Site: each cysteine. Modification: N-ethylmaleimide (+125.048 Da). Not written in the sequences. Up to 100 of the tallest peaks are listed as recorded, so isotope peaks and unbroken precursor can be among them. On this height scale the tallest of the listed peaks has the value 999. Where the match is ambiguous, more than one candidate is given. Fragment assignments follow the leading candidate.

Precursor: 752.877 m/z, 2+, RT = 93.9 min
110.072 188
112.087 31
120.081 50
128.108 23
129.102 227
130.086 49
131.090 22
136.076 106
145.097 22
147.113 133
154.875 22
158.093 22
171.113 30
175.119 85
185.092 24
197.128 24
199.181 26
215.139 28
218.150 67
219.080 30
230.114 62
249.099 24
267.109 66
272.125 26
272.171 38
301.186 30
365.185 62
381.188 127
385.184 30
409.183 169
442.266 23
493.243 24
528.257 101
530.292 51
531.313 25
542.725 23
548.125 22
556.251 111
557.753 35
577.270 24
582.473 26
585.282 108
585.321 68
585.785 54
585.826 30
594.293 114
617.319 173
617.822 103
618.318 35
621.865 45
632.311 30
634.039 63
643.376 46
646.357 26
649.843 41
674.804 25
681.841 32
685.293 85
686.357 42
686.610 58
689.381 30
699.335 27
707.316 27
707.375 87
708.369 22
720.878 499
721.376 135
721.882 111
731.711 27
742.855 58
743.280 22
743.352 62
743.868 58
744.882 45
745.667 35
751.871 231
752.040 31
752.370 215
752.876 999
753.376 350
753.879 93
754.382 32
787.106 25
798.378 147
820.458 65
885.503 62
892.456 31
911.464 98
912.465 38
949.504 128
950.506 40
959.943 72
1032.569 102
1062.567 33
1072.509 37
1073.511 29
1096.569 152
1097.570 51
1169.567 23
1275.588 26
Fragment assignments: 147.113 -> y1 +K, 218.150 -> y2 +A, 365.185 -> y3 +M[+15.9949], 493.243 -> y4 +Q, 594.293 -> y5 +T, 707.375 -> y6 +I, 820.458 -> y7 +I, 949.504 -> y8 +E, 1096.569 -> y9 +F, 617.319 -> y10++ +H, 681.841 -> y11++ +E, 272.125 -> b3 +AAE, 409.183 -> b4 +H, 556.251 -> b5 +F, 685.293 -> b6 +E, 798.378 -> b7 +I, 911.464 -> b8 +I, 129.102 -> y1-H2O, 130.086 -> y1-NH3, 301.186 -> y3-CH4SO, 530.292 -> y5-CH4SO, 577.270 -> y5-NH3, 643.376 -> y6-CH4SO, 885.503 -> y8-CH4SO, 1032.569 -> y9-CH4SO, 585.321 -> y10-CH4SO++, 649.843 -> y11-CH4SO++, 381.188 -> a4, 528.257 -> a5, 720.878 -> precursor-CH4SO++, 743.868 -> precursor-H2O++, 752.876 -> precursor++, 110.072 -> imm H, 120.081 -> imm F, 585.826 -> y10-CH4SO++ isotope, 617.822 -> y10++ isotope, 618.318 -> y10++ 2nd isotope, 721.376 -> precursor-CH4SO++ isotope, 721.882 -> precursor-CH4SO++ 2nd isotope, 753.376 -> precursor++ isotope, 753.879 -> precursor++ 2nd isotope, 754.382 -> precursor++ 3rd isotope, 912.465 -> b8 isotope, 950.506 -> y8 isotope, 1097.570 -> y9 isotope
Best hit: AAEHFEIITQM[+15.9949]AK - 0.99
Elemental formula: C66H105N17O21S
Bond coverage: 11 of 12
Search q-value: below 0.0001
Precursor neutral mass: 1503.739 Da
Order not shown by the fragments: none

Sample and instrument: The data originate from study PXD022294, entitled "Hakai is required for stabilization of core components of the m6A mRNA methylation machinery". Sample origin: Drosophila melanogaster. Digestion of the proteins employed trypsin. Fragmentation: HCD; instrument: Q Exactive Plus.